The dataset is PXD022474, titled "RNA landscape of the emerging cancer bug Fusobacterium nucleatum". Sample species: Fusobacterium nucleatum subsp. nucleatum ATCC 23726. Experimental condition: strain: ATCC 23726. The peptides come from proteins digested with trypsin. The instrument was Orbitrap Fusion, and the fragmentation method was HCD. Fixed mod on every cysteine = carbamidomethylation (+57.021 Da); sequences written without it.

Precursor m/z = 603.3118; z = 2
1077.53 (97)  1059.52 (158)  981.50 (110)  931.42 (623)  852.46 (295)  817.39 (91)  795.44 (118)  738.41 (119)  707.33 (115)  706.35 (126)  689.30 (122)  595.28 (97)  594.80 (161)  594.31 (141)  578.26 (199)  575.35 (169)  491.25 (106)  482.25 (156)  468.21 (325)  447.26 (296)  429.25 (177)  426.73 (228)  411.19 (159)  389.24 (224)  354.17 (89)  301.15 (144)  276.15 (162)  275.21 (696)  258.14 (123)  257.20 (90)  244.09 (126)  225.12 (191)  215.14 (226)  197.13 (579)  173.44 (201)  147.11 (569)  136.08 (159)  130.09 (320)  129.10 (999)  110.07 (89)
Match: [Gln->pyro-Glu]-QIEGGYKGDKK (firm, 99%)
Modifications: cyclisation to pyroglutamate on the N-terminus; Elemental formula: C53H84N14O18; Precursor mass error: +0.2 ppm; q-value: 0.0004; Protein: Putative K(+)-stimulated pyrophosphate-energized sodium pump (hppA, Q8RHJ2); Protein's organism: Fusobacterium nucleatum; Measured neutral mass: 1204.609 Da; Order taken from the database: Q1-I2, G8-D9
What each peak is: 129.10 -> y(1)-H2O | 130.09 -> y(1)-NH3 | 136.08 -> imm(Y) | 147.11 -> y(1) | 197.13 -> a(2) | 225.12 -> b(2) | 244.09 -> int(EGG) | 257.20 -> y(2)-H2O | 275.21 -> y(2) | 301.15 -> int(KGD) | 354.17 -> b(3) | 411.19 -> b(4) | 426.73 -> y(8)^2+ | 429.25 -> y(4)-H2O | 447.26 -> y(4) | 468.21 -> b(5) | 482.25 -> y(9)-H2O^2+ | 491.25 -> y(9)^2+ | 575.35 -> y(5) | 594.31 -> prec-H2O^2+ | 594.80 -> prec-NH3^2+ | 738.41 -> y(6) | 795.44 -> y(7) | 852.46 -> y(8) | 931.42 -> b(9) | 981.50 -> y(9) | 1059.52 -> b(10)